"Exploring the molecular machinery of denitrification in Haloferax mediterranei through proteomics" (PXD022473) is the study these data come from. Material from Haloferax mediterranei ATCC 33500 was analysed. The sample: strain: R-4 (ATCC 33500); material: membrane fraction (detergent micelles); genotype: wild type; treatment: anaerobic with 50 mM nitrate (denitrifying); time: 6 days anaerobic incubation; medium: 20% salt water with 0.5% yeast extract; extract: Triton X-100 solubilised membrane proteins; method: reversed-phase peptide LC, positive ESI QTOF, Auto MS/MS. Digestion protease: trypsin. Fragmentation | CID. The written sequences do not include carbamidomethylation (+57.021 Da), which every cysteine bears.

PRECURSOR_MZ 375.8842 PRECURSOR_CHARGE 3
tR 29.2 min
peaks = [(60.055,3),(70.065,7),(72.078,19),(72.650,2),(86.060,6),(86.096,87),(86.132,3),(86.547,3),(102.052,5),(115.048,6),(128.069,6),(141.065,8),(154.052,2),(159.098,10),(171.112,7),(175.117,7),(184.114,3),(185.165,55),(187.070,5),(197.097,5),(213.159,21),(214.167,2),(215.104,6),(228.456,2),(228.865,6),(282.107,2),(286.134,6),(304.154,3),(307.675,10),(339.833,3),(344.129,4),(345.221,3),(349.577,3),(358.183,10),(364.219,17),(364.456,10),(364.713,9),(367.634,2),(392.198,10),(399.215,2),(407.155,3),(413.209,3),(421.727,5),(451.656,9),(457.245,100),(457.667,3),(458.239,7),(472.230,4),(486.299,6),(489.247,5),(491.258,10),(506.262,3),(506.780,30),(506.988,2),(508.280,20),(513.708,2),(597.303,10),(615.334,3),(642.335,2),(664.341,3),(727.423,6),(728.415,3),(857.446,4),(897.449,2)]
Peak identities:
- y1, 175.12
- y5(2+), 307.68
- y6, 727.42
- y6(2+), 364.22
- y7(2+), 421.73
- y8(2+), 457.25
- y9(2+), 506.78
- b2, 213.16
- y5-NH3, 597.30
- y7-NH3(2+), 413.21
- a2, 185.17
- internal-VA, 171.11
- internal-AD, 187.07
- P immonium, 70.07
- V immonium, 72.08
- L/I immonium, 86.10
Matches: {"IVADIEGRPR": "99%"}
Molecular formula: C48H84N16O15
Calculated monoisotopic mass: 1124.6302 Da
Precursor error: +0.5 ppm
Cleavages seen: 6 of 9
Measured neutral mass: 1124.631 Da
Order not fixed by the main ion series: E6-P9